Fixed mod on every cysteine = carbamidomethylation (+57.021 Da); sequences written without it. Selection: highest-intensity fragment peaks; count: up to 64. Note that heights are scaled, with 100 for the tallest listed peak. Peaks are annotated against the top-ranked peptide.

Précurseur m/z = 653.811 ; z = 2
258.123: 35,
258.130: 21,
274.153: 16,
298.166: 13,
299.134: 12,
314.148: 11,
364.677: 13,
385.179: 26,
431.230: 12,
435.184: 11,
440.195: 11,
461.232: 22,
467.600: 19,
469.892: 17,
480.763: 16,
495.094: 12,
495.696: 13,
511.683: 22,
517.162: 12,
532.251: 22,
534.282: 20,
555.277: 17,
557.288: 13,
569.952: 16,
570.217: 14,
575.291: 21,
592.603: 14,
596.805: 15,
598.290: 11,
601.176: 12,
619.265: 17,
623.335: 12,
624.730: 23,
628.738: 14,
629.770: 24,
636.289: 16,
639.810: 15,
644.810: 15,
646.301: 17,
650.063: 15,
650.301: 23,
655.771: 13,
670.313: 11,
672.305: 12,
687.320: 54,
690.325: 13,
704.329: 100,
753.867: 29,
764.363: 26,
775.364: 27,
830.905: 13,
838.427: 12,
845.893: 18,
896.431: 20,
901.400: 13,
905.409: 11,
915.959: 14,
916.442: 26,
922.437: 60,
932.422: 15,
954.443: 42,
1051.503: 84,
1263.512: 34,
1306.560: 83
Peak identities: y3 at 431.230, y6 at 704.329, y7 at 775.364, y8 at 922.437, b4 at 385.179, b5 at 532.251, b7 at 690.325, y8-NH3 at 905.409, b7-H2O at 672.305, p-H2O²⁺ at 644.810, FASE internal at 435.184
Interpretation: NAAQFASEGQQR, probable, 90%
PTMs: none | Formula: C53H83N19O20 | Calculated mass: 1305.6062 Da | Matched intensity: 22% | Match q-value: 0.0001 | From protein: DNA replication and repair protein RecF (recF, B2UPF6) | Neutral mass: 1305.607 Da

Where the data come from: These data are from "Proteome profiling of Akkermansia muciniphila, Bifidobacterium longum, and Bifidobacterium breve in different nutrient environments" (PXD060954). Derived from Akkermansia muciniphila ATCC BAA-835. Sample conditions: strain: ATCC BAA-835; treatment: monoculture; medium: BHI base medium; material: cell pellet; time: 24 h. The protease used was trypsin. Source instrument: timsTOF Pro.